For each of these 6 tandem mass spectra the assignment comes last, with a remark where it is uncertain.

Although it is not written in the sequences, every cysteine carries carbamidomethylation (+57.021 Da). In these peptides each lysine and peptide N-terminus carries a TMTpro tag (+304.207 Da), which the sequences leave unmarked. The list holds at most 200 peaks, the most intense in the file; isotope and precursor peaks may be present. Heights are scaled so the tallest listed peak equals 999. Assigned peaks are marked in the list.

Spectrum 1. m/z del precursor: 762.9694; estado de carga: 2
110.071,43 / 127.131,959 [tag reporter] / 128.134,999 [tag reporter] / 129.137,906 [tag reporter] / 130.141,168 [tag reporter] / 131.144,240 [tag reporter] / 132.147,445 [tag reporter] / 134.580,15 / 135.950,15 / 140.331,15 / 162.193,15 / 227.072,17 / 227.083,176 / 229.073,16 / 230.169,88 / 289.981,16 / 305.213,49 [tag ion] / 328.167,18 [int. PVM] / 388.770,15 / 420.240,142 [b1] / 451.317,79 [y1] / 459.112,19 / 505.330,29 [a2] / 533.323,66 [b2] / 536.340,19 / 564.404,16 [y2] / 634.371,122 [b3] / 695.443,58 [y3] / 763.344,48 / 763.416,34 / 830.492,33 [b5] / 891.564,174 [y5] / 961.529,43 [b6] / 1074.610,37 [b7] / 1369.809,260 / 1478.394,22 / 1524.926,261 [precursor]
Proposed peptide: DITPVMIK
ID confidence: near certain
Alternatives: none
Molecular formula: C57[13C]14H123N11[15N]4O18S; Stretches of unproven order: P4-V5

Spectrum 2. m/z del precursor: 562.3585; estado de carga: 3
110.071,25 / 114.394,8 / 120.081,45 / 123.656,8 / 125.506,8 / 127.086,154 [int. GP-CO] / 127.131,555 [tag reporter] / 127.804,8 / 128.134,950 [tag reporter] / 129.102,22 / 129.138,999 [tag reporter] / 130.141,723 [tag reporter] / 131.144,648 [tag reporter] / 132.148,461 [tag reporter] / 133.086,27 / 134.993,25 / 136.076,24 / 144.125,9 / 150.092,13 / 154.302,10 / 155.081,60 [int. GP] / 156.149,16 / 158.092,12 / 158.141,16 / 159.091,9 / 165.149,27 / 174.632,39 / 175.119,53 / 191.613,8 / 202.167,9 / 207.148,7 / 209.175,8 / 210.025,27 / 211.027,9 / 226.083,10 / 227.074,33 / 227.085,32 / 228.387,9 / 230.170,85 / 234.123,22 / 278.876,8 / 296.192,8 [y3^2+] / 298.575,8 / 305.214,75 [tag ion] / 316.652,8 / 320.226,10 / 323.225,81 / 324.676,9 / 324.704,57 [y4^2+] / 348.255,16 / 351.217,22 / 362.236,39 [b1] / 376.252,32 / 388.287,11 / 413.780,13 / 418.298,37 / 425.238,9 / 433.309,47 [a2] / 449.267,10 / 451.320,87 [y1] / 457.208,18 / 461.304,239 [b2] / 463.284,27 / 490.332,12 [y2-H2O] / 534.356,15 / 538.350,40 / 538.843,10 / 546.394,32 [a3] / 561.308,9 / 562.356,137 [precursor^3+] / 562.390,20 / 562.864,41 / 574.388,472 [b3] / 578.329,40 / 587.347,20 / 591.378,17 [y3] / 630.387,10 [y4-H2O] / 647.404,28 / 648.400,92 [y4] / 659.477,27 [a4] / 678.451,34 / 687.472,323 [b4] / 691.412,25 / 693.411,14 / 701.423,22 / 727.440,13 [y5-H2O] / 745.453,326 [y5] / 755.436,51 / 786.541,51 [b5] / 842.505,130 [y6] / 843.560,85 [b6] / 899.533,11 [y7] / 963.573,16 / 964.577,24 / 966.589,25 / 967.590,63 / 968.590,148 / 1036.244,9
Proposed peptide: GVLLVGPPGT[Dehydrated]GK
ID confidence: very likely
Alternatives: none
Molecular formula: C66[13C]14H135N15[15N]4O19; Stretches of unproven order: T10-G11

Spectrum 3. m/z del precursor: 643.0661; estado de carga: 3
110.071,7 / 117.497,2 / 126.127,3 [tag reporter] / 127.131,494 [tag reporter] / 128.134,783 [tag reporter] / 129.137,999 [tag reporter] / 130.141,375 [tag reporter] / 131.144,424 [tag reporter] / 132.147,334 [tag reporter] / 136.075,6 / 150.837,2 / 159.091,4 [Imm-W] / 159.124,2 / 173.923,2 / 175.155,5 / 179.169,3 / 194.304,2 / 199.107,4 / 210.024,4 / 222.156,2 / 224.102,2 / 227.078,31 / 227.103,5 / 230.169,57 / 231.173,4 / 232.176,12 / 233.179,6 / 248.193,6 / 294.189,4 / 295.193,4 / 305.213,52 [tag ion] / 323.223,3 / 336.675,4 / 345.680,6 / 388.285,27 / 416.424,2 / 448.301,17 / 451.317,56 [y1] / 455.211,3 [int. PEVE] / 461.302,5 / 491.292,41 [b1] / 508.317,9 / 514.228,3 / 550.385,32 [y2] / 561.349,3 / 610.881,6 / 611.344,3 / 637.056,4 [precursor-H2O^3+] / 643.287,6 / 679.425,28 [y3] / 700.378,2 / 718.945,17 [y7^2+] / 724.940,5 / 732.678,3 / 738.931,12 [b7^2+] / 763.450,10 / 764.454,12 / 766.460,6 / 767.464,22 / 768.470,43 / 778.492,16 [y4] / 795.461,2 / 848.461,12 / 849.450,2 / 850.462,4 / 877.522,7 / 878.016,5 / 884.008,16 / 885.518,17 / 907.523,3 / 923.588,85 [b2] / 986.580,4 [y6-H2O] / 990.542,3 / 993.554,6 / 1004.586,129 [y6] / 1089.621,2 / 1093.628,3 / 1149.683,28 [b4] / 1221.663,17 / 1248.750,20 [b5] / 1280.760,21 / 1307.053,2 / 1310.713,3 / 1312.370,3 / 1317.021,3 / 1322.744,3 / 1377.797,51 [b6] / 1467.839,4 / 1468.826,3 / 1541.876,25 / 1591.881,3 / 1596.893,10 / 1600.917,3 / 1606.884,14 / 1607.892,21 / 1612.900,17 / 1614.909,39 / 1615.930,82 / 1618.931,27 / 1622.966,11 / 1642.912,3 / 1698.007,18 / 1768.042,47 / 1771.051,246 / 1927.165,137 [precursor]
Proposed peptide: WKPEVEVK
ID confidence: near certain
Alternatives: none
Molecular formula: C72[13C]21H150N14[15N]6O22; Stretches of unproven order: P3-E4

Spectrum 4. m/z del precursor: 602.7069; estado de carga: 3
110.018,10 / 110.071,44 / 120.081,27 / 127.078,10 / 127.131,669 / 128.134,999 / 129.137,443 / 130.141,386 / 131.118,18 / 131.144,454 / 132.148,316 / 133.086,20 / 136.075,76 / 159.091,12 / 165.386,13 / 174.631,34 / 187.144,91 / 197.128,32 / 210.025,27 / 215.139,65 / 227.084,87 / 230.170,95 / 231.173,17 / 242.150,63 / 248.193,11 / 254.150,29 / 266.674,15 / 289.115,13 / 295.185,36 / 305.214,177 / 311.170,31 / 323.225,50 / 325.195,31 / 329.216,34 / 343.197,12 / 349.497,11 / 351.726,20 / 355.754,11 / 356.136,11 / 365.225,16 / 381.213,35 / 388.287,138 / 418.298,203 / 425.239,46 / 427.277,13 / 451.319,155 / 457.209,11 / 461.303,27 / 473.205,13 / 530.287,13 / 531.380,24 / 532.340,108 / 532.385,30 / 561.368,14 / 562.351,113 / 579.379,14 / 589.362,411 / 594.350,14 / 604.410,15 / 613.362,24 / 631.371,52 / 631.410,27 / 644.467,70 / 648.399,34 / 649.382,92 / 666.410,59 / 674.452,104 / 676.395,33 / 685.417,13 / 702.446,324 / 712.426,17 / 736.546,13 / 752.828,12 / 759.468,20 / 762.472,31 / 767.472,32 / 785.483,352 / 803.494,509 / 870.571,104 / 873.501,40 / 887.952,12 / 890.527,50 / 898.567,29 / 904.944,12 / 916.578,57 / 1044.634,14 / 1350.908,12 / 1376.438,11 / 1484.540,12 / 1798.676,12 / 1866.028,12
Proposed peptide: none found

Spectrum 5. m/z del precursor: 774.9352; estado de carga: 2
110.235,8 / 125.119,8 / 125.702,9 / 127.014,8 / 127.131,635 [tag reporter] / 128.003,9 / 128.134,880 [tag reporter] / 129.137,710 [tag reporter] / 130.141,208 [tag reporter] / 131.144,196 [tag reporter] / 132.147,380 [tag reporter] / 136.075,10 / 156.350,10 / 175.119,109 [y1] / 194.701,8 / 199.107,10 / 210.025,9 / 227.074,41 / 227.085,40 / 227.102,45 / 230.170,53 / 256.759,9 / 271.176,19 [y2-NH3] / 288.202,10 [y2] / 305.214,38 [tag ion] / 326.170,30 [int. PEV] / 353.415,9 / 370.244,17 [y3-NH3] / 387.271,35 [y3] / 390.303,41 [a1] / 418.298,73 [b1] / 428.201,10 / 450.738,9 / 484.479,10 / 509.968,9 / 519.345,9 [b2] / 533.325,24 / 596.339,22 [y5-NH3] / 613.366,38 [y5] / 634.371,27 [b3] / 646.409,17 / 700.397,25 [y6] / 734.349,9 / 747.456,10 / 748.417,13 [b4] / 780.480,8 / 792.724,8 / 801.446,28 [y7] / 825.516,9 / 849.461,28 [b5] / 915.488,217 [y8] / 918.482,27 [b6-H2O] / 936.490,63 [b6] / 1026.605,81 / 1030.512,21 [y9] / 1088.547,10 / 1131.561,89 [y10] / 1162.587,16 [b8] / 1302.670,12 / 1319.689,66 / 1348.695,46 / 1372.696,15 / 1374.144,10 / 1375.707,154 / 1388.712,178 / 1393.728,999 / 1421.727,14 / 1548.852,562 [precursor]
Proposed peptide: LTDNTSPEVIR
ID confidence: near certain
Alternatives: none
Molecular formula: C60[13C]7H114N16[15N]2O23; Stretches of unproven order: P7-E8

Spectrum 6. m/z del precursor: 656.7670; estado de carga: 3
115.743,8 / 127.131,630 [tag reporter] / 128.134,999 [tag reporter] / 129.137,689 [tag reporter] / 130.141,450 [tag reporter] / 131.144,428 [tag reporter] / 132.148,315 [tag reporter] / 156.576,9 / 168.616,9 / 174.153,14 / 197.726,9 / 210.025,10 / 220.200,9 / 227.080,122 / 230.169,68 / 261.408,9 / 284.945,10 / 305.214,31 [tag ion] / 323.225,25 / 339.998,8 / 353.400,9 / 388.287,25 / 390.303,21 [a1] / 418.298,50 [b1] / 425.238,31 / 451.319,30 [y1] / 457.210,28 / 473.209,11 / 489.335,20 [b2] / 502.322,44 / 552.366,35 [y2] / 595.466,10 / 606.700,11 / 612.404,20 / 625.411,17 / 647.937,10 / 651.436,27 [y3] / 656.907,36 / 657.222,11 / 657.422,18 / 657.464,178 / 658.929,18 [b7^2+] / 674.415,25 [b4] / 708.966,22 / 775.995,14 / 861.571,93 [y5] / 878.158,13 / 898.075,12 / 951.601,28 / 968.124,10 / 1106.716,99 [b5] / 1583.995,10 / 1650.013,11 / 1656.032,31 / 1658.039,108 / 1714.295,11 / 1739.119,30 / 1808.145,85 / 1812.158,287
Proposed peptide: IAGQKPIVTK at M+1
ID confidence: near certain
Alternatives: none
Molecular formula: C72[13C]21H162N16[15N]6O22; Stretches of unproven order: G3-Q4, P6-I7

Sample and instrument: enzyme=trypsin. Acquisition was done on Orbitrap Exploris 480. Peaks come from MaxQuant's processed lists, in which most multiply charged fragments are given as 1+.